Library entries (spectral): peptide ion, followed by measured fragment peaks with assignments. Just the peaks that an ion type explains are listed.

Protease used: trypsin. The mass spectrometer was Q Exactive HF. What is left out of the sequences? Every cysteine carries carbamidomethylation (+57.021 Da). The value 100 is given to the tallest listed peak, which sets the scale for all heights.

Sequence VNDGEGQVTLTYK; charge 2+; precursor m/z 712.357
101.0715	12	imm(Q)
102.0553	18	imm(E)
129.1023	51	y1-H2O
130.0865	27	y1-NH3
136.0757	35	imm(Y)
147.1126	69	y1
173.0550	8	internal-DG
173.1281	9	internal-VT-CO
183.1127	9	internal-VT-H2O
186.0871	24	internal-GQ
186.1236	29	a2
187.0714	19	internal-GE
187.1442	7	internal-TL-CO
197.0922	51	b2-NH3
201.1235	18	internal-VT
202.0823	16	internal-ND-CO
214.1186	67	b2
215.1399	15	internal-TL
230.0771	60	internal-ND
237.1227	13	internal-TY-CO
244.0918	4	internal-GEG
265.1178	4	internal-TY
284.0867	9	internal-DGE-H2O
285.1552	14	internal-GQV
287.0995	23	internal-NDG
292.1644	8	y2-H2O
297.1184	7	internal-EGQ-H2O
298.1753	11	internal-TLT-H2O
302.0979	21	internal-DGE
310.1754	59	y2
312.1189	13	b3-NH3
315.1293	7	internal-EGQ
316.1851	11	internal-TLT
329.1448	24	b3
369.1387	17	b4-NH3
372.1501	4	internal-GEGQ
411.2233	80	y3
415.2518	4	internal-VTLT
416.1393	15	internal-NDGE
498.1773	6	b5-NH3
506.2945	4	y4-H2O
524.3077	41	y4
607.3414	8	y5-H2O
625.3550	89	y5
724.4253	57	y6
835.4579	9	y7-NH3
852.4813	13	y7
891.4846	7	y8-H2O
892.4756	11	y8-NH3
909.5028	100	y8
1020.5259	4	y9-H2O
1038.5430	20	y9
1095.5691	47	y10
1192.5778	8	y11-H2O
1210.5939	44	y11
1324.6284	11	y12
Confidence: confident, 99%

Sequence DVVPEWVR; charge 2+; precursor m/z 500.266
70.0657	36	imm(P)
72.0814	100	imm(V)
84.0450	2	imm(E-H2O)
102.0554	2	imm(E)
159.0914	4	imm(W)
175.1182	16	y1
187.1073	67	a2
199.1068	7	internal-PE-CO
215.1022	47	b2
227.1022	10	internal-PE
314.1707	4	b3
343.6844	14	y5^2
413.1831	5	internal-PEW
460.2655	13	y3
589.3040	11	y4
686.3605	53	y5
785.4291	3	y6
Confidence: probable, 95%

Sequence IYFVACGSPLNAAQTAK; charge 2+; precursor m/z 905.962
129.1021	12	y1-H2O
130.0860	7	y1-NH3
133.0430	11	imm(C(cam))
136.0755	35	imm(Y)
143.1175	2	internal-VA-CO
147.1127	11	y1
167.0803	1	internal-SP-H2O
171.1122	4	internal-VA
183.1487	2	internal-PL-CO
185.0911	2	internal-SP
186.0865	2	internal-NA
200.1382	5	y2-H2O
201.1232	3	y2-NH3
211.1435	3	internal-PL
218.0584	2	internal-CG
218.1495	6	y2
219.1488	21	internal-FV-CO
228.1333	1	internal-LN
232.0737	7	internal-AC
247.1435	14	internal-FV
249.1593	55	a2
271.1386	2	internal-AAQ
277.1540	100	b2
280.1639	2	internal-SPL-H2O
283.1425	12	internal-YF-CO
289.0946	2	internal-ACG
298.1756	2	internal-SPL
305.0901	6	internal-CGS
311.1380	20	internal-YF
318.1815	10	internal-FVA
319.1970	10	y3
325.1859	12	internal-PLN
331.1419	2	internal-VAC
396.2236	7	a3
410.2045	12	internal-YFV
424.2220	37	b3
429.2461	5	y4-H2O
430.2322	7	y4-NH3
447.2571	13	y4
467.2605	7	internal-PLNAA
481.2431	8	internal-YFVA
518.2936	17	y5
589.3314	11	y6
595.3162	5	internal-PLNAAQ
686.3477	3	y7-NH3
703.3732	13	y7
816.4486	3	y8
895.4941	2	y9-H2O
896.4843	5	y9-NH3
913.5076	39	y9
1000.5446	9	y10
1040.5427	3	y11-NH3
1057.5609	24	y11
1200.5634	5	y12-NH3
1217.5903	21	y12
1271.5920	3	y13-NH3
1288.6290	26	y13
Confidence: confident, 99%

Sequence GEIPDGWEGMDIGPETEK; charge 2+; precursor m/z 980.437
147.1129	30	y1
159.0764	21	a2
159.0918	26	imm(W)
187.0713	44	b2
258.1449	15	y2-H2O
270.1083	48	internal-PDG
276.1567	8	y2
300.1552	21	b3
377.2037	31	y3
456.1838	25	internal-PDGW
457.1927	12	internal-PETE
603.2972	47	y5
642.2553	12	internal-PDGWEG
660.3194	100	y6
773.4079	56	y7
830.8643	19	y15^2
831.3611	24	y15^2 M+1
888.4274	26	y8
1058.4868	4	y10-H2O
1076.4910	64	y10
1187.5236	14	y11-H2O
1205.5402	42	y11
1391.6010	10	y12
1448.6276	21	y13
1563.6509	10	y14
1660.7274	20	y15
Confidence: confident, 99%

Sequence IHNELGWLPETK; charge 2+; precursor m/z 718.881
102.0556	4	imm(E)
110.0714	51	imm(H)
129.1021	23	y1-H2O
130.0862	10	y1-NH3
143.1179	5	internal-LG-CO
147.1125	17	y1
159.0910	10	imm(W)
171.1123	4	internal-LG
199.1075	5	internal-PE-CO
216.0976	2	internal-NE-CO
223.1549	20	a2
227.1021	18	internal-PE
230.1494	12	y2-H2O
244.0931	5	internal-NE
248.1600	55	y2
251.1497	80	b2
252.1089	12	internal-HN
300.1547	4	internal-ELG
310.1407	3	internal-PET-H2O
328.1507	17	internal-PET
348.1700	3	b3-NH3
359.1926	8	y3-H2O
363.1411	4	internal-HNE-H2O
365.1921	14	b3
377.2063	5	y3
381.1502	6	internal-HNE
414.1969	8	internal-NELG
456.2470	11	y4-H2O
466.2404	4	a4
474.2571	100	y4
494.2351	16	b4
569.3328	3	y5-H2O
579.3253	3	a5
587.3392	16	y5
607.3218	5	b5
653.8307	3	y11-NH3^2
662.3387	11	y11^2
664.3385	6	b6
822.4247	7	a7
830.4415	9	y7
832.4147	7	b7-H2O
833.3966	7	b7-NH3
850.4191	17	b7
943.5180	7	y8
945.4988	4	b8-H2O
963.5098	9	b8
1072.5649	4	y9
1186.6108	13	y10
Confidence: confident, 99%